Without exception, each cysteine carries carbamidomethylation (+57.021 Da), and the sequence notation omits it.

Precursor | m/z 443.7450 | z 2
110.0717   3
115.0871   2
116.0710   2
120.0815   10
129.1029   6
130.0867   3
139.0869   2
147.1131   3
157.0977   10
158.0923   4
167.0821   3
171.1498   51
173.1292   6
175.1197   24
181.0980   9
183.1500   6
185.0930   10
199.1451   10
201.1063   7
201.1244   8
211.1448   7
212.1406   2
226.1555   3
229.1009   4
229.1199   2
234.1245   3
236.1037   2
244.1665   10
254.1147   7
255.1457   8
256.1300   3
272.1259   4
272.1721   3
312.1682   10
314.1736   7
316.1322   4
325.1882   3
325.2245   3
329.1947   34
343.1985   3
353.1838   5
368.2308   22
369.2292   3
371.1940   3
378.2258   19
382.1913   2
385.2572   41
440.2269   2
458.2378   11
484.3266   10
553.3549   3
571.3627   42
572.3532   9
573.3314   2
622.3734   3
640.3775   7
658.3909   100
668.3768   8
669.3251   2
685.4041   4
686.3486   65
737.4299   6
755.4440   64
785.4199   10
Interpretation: MPSSVPLR (near certain, 99%)
Peaks accounted for: 157.0977: int PS-CO, 158.0923: y1-NH3, 167.0821: int PS-H2O, 175.1197: y1, 183.1500: int PL-CO, 185.0930: int PS, 201.1063: a2, 211.1448: int PL, 229.1009: b2, 254.1147: int PSS-H2O, 272.1259: int PSS, 316.1322: b3, 368.2308: y3-NH3, 371.1940: int PSSV, 378.2258: y7++, 385.2572: y3, 484.3266: y4, 571.3627: y5, 640.3775: y6-H2O, 658.3909: y6, 737.4299: y7-H2O, 755.4440: y7

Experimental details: The sample under study is from Homo sapiens. The proteins underwent trypsin digestion. The technique used to fragment the peptides was HCD.